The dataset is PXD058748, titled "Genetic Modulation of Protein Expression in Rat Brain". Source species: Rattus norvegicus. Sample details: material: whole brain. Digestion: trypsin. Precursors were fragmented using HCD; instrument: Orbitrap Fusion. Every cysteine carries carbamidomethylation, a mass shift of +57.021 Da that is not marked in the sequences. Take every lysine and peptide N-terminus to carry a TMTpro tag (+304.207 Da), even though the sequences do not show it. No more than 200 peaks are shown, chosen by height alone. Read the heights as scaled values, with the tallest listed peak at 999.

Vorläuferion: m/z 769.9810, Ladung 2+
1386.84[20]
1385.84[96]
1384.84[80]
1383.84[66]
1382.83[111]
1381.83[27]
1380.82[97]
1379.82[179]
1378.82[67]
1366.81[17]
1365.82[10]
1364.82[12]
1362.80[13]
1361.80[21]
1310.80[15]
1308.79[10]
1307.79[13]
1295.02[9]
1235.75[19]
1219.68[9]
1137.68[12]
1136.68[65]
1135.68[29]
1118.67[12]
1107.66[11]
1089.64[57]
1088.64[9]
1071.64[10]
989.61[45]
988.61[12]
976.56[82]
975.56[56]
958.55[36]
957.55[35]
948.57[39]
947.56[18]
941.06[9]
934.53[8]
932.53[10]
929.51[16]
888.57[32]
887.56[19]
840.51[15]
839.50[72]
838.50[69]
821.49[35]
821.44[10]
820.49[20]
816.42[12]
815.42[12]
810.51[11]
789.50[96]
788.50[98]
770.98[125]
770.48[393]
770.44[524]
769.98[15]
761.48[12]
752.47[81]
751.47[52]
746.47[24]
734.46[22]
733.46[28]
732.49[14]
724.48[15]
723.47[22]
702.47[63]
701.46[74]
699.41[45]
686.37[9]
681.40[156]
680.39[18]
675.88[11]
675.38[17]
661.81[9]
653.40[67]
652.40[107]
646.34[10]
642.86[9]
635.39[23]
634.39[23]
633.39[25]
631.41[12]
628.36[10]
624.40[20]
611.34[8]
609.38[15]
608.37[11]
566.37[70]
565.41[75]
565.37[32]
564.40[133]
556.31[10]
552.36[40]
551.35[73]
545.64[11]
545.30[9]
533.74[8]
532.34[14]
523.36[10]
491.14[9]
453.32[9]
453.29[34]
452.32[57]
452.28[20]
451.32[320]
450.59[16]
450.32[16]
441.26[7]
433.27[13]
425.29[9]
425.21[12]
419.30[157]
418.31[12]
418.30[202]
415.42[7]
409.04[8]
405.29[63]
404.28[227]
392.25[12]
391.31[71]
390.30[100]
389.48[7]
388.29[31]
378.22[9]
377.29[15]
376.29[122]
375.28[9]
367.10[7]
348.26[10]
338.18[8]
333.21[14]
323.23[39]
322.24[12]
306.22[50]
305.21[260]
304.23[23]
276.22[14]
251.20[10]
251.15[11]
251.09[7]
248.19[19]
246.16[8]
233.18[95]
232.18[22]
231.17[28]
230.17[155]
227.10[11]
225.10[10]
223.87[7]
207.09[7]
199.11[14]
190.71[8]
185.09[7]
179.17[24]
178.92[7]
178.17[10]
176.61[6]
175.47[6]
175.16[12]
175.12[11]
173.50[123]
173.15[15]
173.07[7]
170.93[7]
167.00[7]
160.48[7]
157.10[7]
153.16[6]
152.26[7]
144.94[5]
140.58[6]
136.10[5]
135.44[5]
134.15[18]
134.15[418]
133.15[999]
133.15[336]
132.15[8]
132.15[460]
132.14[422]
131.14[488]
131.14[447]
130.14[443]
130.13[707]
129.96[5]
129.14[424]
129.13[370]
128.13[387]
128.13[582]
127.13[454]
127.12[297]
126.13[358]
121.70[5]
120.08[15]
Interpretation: VFTVSHIK (firm)
Modifications: only the fixed ones
Chemical formula: C60[13C]14H121N13[15N]4O17
Precursor error: -0.2 ppm
Matched intensity: 71%
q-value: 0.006
Stretches of unproven order: none
Peak annotations: reporter ion (133.15), reporter ion (130.13), reporter ion (128.13), reporter ion (131.14), reporter ion (132.15), reporter ion (127.13), reporter ion (131.14), reporter ion (130.14), reporter ion (129.14), reporter ion (132.14), reporter ion (134.15), y4-18 (770.48), reporter ion (128.13), reporter ion (129.13), reporter ion (126.13), reporter ion (133.15), y1 (451.32), reporter ion (127.12), intact tag (305.21), b1 (404.28), y2 (564.40), a1 (376.29), b3 (652.40), y4 (788.50), y4 13C (789.50), y2 13C (565.41), y3 (701.46), b2 (551.35), b5 13C (839.50), b5 (838.50), b3 13C (653.40), y3 13C (702.47), b1 13C (405.29), y1 13C (452.32), b6 (975.56), b4 (751.47), intact tag 13C (306.22), b2 13C (552.36), b6-18 13C (958.55), b6-18 (957.55), y7 (1135.68), b4-18 (733.46), b4-18 13C (734.46), a4 (723.47), b5-18 (820.49), a3 (624.40), y5 (887.56), reporter ion (134.15), a6 (947.56), a1 13C (377.29), b5 13C2 (840.51), a4 13C (724.48), imm. F (120.08), precursor^2+ (769.98), y6 (988.61), int(TVSH) (425.21), a5 (810.51), a2 (523.36), b7 (1088.64), y1 13C2 (453.32), int(SHI) (338.18), reporter ion (132.15)